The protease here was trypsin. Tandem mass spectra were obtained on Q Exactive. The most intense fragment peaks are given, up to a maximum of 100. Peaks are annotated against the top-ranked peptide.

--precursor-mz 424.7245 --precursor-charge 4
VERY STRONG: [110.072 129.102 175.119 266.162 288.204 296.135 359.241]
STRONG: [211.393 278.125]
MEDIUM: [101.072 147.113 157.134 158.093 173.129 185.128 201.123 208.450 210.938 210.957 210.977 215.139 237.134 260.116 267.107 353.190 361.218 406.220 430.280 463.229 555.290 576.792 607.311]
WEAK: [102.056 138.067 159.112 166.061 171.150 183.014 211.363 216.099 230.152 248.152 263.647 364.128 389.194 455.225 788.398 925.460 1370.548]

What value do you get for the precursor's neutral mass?
The m/z less the proton mass (1.00728), all multiplied by 4, is 1694.869 Da.

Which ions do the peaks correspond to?
101.072 immonium Q; 102.056 immonium E; 110.072 immonium H; 158.093 y1-NH3; 175.119 y1; 230.152 b2; 288.204 y2; 359.241 y3; 430.280 y4; 455.225 b4-NH3; 463.229 y8^2; 555.290 b5-H2O; 576.792 b10^2; 788.398 y7; 925.460 y8

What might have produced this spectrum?
KTNQTVVHEDNAAIR (99%)

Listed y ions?
y1, y2, y3, y4, y7 and y8.